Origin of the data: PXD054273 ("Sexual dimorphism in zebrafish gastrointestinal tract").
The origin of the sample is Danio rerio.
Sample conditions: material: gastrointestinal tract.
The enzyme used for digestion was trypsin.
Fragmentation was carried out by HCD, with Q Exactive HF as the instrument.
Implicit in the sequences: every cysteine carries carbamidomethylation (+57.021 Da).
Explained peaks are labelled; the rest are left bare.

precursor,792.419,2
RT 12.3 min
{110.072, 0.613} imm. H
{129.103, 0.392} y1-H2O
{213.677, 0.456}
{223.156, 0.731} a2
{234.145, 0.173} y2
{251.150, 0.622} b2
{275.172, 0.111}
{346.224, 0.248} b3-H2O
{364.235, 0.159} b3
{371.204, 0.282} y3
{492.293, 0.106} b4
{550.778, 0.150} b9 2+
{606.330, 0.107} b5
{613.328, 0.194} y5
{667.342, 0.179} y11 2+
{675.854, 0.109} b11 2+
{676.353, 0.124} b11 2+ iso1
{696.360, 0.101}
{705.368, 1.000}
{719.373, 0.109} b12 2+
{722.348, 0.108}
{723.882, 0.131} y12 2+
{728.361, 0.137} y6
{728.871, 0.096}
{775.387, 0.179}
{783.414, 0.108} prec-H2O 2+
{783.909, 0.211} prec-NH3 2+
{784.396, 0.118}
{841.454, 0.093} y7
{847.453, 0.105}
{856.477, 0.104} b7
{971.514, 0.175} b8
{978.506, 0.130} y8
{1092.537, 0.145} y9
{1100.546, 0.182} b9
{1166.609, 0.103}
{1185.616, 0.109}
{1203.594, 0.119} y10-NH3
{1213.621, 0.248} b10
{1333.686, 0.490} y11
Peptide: HIIQNHIDEIHSK [confident]
Modified residues: none
Molecular formula: C69H110N22O21
Share of listed intensity explained: 73%
Backbone bonds with an ion: 12 of 12
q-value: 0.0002
Protein: Interferon-induced GTP-binding protein Mx isoform X1 (mxh, A0AB32TL74)
Protein positions: 480-492
Taxon: Danio rerio
Neutral mass: 1582.823 Da
Residues whose order the peaks leave open: none